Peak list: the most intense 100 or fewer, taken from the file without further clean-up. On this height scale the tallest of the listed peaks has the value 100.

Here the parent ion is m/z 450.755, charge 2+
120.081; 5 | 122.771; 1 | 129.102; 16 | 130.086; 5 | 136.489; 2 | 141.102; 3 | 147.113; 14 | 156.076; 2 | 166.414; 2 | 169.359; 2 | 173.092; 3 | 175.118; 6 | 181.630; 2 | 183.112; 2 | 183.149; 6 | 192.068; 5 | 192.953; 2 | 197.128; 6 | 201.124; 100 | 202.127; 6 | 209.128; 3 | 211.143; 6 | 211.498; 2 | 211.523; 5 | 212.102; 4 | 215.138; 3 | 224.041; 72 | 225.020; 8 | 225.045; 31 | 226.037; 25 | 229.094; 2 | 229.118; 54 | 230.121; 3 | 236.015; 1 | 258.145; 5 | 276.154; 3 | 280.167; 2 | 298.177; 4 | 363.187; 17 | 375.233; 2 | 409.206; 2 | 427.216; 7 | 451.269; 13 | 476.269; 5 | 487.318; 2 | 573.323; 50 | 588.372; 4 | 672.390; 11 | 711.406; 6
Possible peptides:
1. DLVPLSEK [very strong]
Modifications: none | Theoretical neutral mass: 899.4964 Da | Matched intensity: 59% | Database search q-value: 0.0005 | Protein: Oligopeptide transport ATP-binding protein OppD (oppD, P24136) | Protein positions: 79-86 | Protein's organism: Bacillus subtilis
Peak identities: 147.11: y(1), 276.15: y(2), 363.19: y(3), 476.27: y(4), 573.32: y(5), 672.39: y(6), 229.12: b(2), 129.10: y(1)-H2O, 130.09: y(1)-NH3, 258.15: y(2)-H2O, 201.12: a(2), 183.15: PL-CO internal, 197.13: VP internal, 211.14: PL internal, 280.17: PLS-H2O internal, 298.18: PLS internal, 427.22: PLSE internal, 202.13: a(2) M+1, 230.12: b(2) M+1

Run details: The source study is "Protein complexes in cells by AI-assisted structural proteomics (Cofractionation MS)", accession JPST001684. The sample derives from Bacillus subtilis subsp. subtilis str. 168. Sample conditions: strain: 168. Digestion: trypsin. MS/MS acquired on Q Exactive.